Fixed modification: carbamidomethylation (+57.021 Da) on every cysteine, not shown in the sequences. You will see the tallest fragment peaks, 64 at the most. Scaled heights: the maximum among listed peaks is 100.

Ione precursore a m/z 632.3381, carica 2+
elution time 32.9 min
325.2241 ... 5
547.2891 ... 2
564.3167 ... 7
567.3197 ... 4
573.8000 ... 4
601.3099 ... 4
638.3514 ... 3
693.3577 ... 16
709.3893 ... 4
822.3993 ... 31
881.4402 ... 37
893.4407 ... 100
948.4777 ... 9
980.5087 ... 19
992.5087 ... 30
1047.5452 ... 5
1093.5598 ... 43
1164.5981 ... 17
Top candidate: VATVAEEEFIR
Confidence in the match: very high
Alternative assignments: none in contention
Molecular formula: C56H90N14O19
Explained intensity: 74%
Bond coverage: 7 of 10
Protein: Alanine-tRNA ligase (At2g45060, Q94AZ5)
Residues: 186-196
Observed mass: 1262.662 Da
Stretches of unproven order: E8-R11
Peak annotations:
325.2241 ... 5 (?)
547.2891 ... 2 (y9++)
564.3167 ... 7 (y4)
567.3197 ... 4 (?)
573.8000 ... 4 (y10-H2O++)
601.3099 ... 4 (?)
638.3514 ... 3 (?)
693.3577 ... 16 (y5)
709.3893 ... 4 (?)
822.3993 ... 31 (y6)
881.4402 ... 37 (?)
893.4407 ... 100 (y7)
948.4777 ... 9 (?)
980.5087 ... 19 (?)
992.5087 ... 30 (y8)
1047.5452 ... 5 (?)
1093.5598 ... 43 (y9)
1164.5981 ... 17 (y10)
Another precursor seems to contribute: VALVGDAAGYVTK (2+), giving y5 567.3197, y6 638.3514, y7 709.3893, y9 881.4402, y10 980.5087

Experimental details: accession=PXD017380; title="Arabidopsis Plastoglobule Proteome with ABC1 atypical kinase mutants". The sample was obtained from Arabidopsis thaliana. Sample conditions: strain: Col-0; time: 2.5 weeks growth; medium: soil, 16 hour photoperiod. The enzyme used for digestion was trypsin. Instrument: Q Exactive.